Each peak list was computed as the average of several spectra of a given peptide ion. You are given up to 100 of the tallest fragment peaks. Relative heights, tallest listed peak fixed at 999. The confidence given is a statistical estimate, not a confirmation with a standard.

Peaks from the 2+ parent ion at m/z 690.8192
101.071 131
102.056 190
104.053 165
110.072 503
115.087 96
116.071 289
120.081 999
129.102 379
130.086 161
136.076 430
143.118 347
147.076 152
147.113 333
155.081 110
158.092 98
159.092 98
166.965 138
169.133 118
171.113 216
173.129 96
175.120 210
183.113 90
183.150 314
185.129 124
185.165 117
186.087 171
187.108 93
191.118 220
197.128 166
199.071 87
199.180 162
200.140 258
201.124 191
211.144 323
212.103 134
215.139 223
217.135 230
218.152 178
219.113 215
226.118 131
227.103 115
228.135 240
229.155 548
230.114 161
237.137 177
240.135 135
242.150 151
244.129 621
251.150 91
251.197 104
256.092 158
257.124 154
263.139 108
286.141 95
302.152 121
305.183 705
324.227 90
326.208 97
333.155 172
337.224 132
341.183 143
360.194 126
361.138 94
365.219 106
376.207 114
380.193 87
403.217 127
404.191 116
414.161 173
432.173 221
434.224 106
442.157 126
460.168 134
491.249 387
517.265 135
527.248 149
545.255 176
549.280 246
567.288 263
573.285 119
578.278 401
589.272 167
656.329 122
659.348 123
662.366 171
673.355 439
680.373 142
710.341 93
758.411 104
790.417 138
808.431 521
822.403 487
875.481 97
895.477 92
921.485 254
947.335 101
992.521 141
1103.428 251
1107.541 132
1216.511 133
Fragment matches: y1 (147.11), y2 (218.15), y3 (305.18), y4 (434.22), y5 (491.25), y6 (578.28), y8 (822.40), y9 (921.49), y10 (992.52), y11 (1107.54), b5 (460.17), y1-H2O (129.10), y1-NH3 (130.09), y2-H2O (200.14), y2-NH3 (201.12), y7-H2O (673.36), b3-H2O (256.09), b5-H2O (442.16), b13-H2O (1216.51), a5 (432.17), int DAV (286.14), int AVM (302.15), int SGES (361.14), imm(E) (102.06), imm(M) (104.05)
Potential peptides: {"DGTDAVMLSGESAK": 0.99}
Theoretical neutral mass: 1379.6239 Da | Bonds covered: 10 of 13 | From protein: Pyruvate kinase I (pykF, P0AD61) | Organism: Escherichia coli

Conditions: Taxon: Escherichia coli. Which fragmentation method? HCD.